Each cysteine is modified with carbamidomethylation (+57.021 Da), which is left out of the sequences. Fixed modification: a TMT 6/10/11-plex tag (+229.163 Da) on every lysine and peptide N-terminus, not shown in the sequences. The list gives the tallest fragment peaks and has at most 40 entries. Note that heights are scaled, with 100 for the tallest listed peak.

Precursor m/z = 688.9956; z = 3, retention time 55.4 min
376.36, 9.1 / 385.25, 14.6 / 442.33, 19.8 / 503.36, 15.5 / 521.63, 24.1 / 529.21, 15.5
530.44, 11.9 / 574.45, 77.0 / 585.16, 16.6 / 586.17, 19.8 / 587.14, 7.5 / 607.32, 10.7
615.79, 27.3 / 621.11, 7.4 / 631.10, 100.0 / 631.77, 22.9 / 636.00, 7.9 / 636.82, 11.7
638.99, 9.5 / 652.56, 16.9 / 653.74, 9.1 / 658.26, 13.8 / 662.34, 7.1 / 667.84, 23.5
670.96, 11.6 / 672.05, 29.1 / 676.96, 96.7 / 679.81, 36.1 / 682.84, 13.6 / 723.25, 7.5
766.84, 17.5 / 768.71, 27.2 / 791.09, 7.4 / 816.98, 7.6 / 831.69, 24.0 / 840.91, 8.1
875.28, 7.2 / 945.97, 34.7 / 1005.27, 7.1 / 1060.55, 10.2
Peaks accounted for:
* 385.25 = y3 +PLR
* 442.33 = y4 +G
* 529.21 = y5 +S
* 1005.27 = y9
* 503.36 = y9^2
* 585.16 = y10^2 +Y
* 672.05 = y12^2 +SS
* 723.25 = b4
* 1060.55 = b7 +SSY
* 574.45 = b8^2 +S
* 768.71 = b11^2 +TQC
* 840.91 = b13^2 +SG
* 945.97 = b15^2 +PL
* 615.79 = b9-18^2
* 679.81 = b10-18^2
Best match: FCVSSSYSTQCSGPLR (high, 99%)
PTMs: only the fixed ones
Calculated monoisotopic mass: 2063.9608 Da
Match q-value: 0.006
Protein match: Adhesion G protein-coupled receptor B1 (Adgrb1, Q3UHD1)
Location: 380-395
Species: Mus musculus

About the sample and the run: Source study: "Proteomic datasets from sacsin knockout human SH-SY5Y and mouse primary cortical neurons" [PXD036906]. The specimen is from Mus musculus. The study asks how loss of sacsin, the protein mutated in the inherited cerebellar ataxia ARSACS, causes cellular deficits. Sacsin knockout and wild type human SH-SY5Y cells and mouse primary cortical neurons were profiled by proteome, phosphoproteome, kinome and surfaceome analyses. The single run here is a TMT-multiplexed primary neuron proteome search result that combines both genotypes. For digestion, trypsin was used. Dissociation method: CID. Expect fragment mass errors of up to 0.5 m/z.